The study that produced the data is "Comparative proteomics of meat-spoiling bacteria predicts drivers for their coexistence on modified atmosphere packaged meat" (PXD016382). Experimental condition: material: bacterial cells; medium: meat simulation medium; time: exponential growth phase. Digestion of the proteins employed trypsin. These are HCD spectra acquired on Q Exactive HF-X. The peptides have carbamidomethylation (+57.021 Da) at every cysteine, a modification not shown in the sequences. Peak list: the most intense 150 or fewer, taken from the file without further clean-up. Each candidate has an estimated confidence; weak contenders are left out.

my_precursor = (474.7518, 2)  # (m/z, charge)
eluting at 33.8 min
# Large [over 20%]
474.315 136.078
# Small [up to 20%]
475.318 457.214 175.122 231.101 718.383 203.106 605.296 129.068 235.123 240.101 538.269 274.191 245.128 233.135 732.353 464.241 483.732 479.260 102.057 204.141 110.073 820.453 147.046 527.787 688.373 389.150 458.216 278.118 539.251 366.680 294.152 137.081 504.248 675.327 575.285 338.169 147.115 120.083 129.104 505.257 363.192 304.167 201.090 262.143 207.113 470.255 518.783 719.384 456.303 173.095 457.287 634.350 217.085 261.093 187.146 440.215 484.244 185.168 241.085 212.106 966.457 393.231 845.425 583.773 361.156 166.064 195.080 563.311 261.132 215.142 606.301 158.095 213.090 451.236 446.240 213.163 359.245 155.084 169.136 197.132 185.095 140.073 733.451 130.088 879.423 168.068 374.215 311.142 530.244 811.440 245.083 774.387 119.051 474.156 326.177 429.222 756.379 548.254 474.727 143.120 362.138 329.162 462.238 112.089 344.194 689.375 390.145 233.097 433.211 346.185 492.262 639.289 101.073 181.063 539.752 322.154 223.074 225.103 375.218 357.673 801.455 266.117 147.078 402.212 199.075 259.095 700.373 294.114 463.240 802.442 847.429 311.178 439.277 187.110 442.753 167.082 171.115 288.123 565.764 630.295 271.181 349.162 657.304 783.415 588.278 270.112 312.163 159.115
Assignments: 102.057 (immonium E) | 112.089 (immonium R-NH3) | 158.095 (y1-NH3) | 175.122 (y1) | 197.132 (b2-CH4SO) | 233.135 (a2) | 261.132 (b2) | 274.191 (y2) | 374.215 (b3) | 442.753 (prec-CH4SO++) | 446.240 (y4) | 575.285 (y5) | 657.304 (b6-H2O) | 688.373 (y6) | 689.375 (y6 isotope) | 756.379 (b7-H2O) | 774.387 (b7) | 801.455 (y7)
Putative IDs:
- M[Oxidation]LIEGDVR - fairly high
Modified residues: oxidation on M1; Theoretical neutral mass: 947.4746 Da; Precursor mass error: +15.2 ppm; Share of listed intensity explained: 9%; Backbone bonds with an ion: 6 of 7; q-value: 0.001; Source protein: Putative pre-16S rRNA nuclease (rsmF, A0A1D2KAB7)
Apparently also in the isolation window: EQAESFGHSFER, 3+, precursor 475.22. Ions: 304.167 (y2) | 451.236 (y3) | 538.269 (y4) | 675.327 (y5) | 732.353 (y6) | 879.423 (y7) | 966.457 (y8)